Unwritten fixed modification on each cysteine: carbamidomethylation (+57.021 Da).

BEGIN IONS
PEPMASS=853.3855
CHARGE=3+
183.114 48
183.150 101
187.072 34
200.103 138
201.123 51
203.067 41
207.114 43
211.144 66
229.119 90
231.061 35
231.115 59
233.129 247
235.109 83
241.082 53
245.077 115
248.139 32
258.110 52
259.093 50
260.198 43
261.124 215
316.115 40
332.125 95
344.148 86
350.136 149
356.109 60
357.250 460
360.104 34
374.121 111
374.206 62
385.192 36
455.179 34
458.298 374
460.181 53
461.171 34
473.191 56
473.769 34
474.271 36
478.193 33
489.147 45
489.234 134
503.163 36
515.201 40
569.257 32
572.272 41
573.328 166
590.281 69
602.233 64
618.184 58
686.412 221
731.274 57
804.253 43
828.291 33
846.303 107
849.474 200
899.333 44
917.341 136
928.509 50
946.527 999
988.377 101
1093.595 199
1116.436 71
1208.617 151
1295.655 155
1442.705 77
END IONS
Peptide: LDDEEEDAAQFSDFPYIDTPIK (high)
Formula: C114H164N24O43; Monoisotopic mass: 2557.1384 Da; Mass error: -1.5 ppm; Species: Sordaria macrospora; Residues whose order the peaks leave open: L1-D2, I21-K22
Ions assigned: 183.150 int PI-CO | 187.072 int DA | 200.103 int AQ | 201.123 a2 | 203.067 int SD | 207.114 int FS-CO | 211.144 int PI | 229.119 b2 | 231.061 int DD | 233.129 int PY-CO | 235.109 int FS | 241.082 int EE-H2O | 245.077 int DE | 258.110 int DAA | 259.093 int EE | 260.198 y2 | 261.124 int PY | 316.115 int EDA | 332.125 int FSD-H2O | 344.148 b3 | 350.136 int FSD | 356.109 int DEE-H2O | 357.250 y3 | 360.104 int DDE | 374.121 int DEE | 374.206 int PYI | 455.179 b4-H2O | 458.298 y4 | 473.191 b4 | 473.769 y8^2 | 474.271 y8^2+i | 478.193 int QFSD | 489.147 int DDEE | 489.234 int PYID | 503.163 int DEEE | 573.328 y5 | 590.281 int PYIDT | 602.233 b5 | 686.412 y6 | 731.274 b6 | 828.291 b7-H2O | 846.303 b7 | 849.474 y7 | 899.333 b8-H2O | 917.341 b8 | 928.509 y8-H2O | 946.527 y8 | 988.377 b9 | 1093.595 y9 | 1116.436 b10 | 1208.617 y10 | 1295.655 y11

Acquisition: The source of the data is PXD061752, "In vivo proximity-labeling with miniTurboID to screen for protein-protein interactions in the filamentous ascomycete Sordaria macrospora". This sample is of Sordaria macrospora origin. Recorded for this sample: material: mycelium, biotin affinity-enriched proteins; medium: Biomalt maize medium. The protease here was trypsin. MS used: Q Exactive HF. The peak lists were processed by MaxQuant, which moves fragments of known charge to their 1+ m/z.